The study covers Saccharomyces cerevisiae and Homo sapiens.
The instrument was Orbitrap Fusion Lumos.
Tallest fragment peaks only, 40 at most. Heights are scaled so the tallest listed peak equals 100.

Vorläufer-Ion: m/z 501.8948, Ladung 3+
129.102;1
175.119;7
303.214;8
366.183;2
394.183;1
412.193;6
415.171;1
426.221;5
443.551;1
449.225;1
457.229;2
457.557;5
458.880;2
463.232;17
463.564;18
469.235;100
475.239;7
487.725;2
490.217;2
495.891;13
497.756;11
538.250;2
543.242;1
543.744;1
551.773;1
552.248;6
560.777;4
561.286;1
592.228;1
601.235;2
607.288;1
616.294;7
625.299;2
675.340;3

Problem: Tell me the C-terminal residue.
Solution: That is arginine (R).

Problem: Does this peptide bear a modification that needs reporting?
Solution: Yes, the peptide carries phosphorylation on S4.

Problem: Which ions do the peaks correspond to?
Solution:
175.119	y1
303.214	y2
675.340	y5
497.756	y7^2
458.880	y10^3
415.171	b6^2
601.235	b9^2
560.777	y9-H3PO4^2
412.193	b4-H3PO4
366.183	b6-H3PO4^2
487.725	b8-H3PO4^2
552.248	b9-H3PO4^2
592.228	b9-H2O^2
616.294	b10-H3PO4^2
469.235	parent-H3PO4^3
495.891	parent-H2O^3
561.286	y9-H3PO4^2 13C

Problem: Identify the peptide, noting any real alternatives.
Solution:
- ERGS[Phospho]YRNEEKR	99%